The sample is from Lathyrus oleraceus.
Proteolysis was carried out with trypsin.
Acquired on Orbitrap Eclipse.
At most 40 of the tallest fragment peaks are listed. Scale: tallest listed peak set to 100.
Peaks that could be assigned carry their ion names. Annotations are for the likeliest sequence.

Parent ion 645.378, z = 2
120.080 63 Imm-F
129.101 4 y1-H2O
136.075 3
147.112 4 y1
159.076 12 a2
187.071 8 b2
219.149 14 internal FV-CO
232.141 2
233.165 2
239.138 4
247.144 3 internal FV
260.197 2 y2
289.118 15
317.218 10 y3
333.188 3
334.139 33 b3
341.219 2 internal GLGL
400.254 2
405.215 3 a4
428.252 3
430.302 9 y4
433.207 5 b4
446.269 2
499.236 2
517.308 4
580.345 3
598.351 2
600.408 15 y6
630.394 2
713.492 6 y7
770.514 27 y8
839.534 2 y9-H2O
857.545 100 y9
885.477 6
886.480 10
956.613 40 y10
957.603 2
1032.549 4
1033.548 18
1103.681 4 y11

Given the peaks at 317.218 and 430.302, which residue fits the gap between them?
The gap equals 113.084 and corresponds to leucine or isoleucine (L/I), which has a residue mass of 113.084.

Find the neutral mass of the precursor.
1288.741 Da [(m/z − 1.00728) × 2].

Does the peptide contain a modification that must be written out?
Yes. Modification list: deamidation on N1.

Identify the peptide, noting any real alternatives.
N[+0.9840]AFVSGLGLLGIK, probability 98%